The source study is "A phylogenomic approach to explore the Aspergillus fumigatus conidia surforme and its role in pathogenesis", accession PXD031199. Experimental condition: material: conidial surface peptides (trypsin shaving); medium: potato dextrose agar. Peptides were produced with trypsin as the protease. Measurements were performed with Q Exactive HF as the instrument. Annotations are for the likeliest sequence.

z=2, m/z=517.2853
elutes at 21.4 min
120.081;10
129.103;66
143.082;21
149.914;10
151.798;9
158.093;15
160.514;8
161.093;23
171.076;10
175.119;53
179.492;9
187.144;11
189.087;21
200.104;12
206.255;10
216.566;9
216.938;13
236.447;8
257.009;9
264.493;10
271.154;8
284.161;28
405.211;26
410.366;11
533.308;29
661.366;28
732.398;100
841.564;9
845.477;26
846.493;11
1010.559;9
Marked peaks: 175.119 (y1) | 405.211 (y3) | 533.308 (y4) | 661.366 (y5) | 732.398 (y6) | 845.477 (y7) | 189.087 (b2) | 158.093 (y1-NH3) | 171.076 (b2-H2O) | 284.161 (b3-H2O) | 161.093 (a2) | 200.104 (int AQ)
Sequence: STIAQKTER
Confidence: 0.99
Modifications: none
Theoretical neutral mass: 1032.5564 Da
Intensity explained: 60%
Bond coverage: 6 of 8
Observed mass: 1032.556 Da